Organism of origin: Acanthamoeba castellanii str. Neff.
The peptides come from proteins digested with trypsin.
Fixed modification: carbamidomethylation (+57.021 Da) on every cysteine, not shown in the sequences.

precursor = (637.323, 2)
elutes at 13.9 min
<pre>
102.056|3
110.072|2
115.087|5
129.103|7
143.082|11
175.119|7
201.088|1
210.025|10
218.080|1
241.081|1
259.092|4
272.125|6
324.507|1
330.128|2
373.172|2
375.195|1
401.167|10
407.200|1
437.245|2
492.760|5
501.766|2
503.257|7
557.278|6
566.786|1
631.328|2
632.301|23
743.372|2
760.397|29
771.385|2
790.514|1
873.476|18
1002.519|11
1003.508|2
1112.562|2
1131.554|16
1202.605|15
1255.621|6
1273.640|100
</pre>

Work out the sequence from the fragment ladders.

Precursor neutral mass is 1272.631 Da (m/z 637.323, charge state 2+).

y series read C-terminus first; origin at water plus a proton (19.018):
y1 175.119: +156.101 = R
y3 375.195: +200.076 = maybe A + E; order not shown
y4 503.257: +128.062 = Q
y5 632.301: +129.044 = E
y6 760.397: +128.096 = K
y7 873.476: +113.079 = L/I
y8 1002.519: +129.043 = E
y9 1131.554: +129.035 = E
y10 1202.605: +71.051 = A
What is left from the last y ion to MH+: 71.03 = A

b ladder from the N-terminus, baseline proton = 1.007:
b2 143.082: +142.075 = a gap consistent with A + A
b3 272.125: +129.043 = E
b4 401.167: +129.042 = E
b ion 771.385: +370.218 = a stretch of undetermined residues

These singly charged ions give only part of the sequence: AAEELKEQ[gap 200.076]R. I and L are not distinguished.

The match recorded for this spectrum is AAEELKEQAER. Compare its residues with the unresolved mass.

200.076 Da is AE, whose residues add up to 200.080.
Peptide mass: 1272.631 Da (calculated).

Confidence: 99%
Ion assignments: immonium E (102.06); a2 (115.09); b2 (143.08); y1 (175.12); internal AE (201.09); internal EE-H2O (241.08); internal EE (259.09); b3 (272.13); internal AEE (330.13); a4 (373.17); y3 (375.20); b4 (401.17); y7^2 (437.25); y8-H2O^2 (492.76); y8^2 (501.77); y4 (503.26); y9-H2O^2 (557.28); y5 (632.30); y6-NH3 (743.37); y6 (760.40); b7 (771.39); y7 (873.48); y8 (1002.52); y9 (1131.55); y10 (1202.61); precursor (1273.64)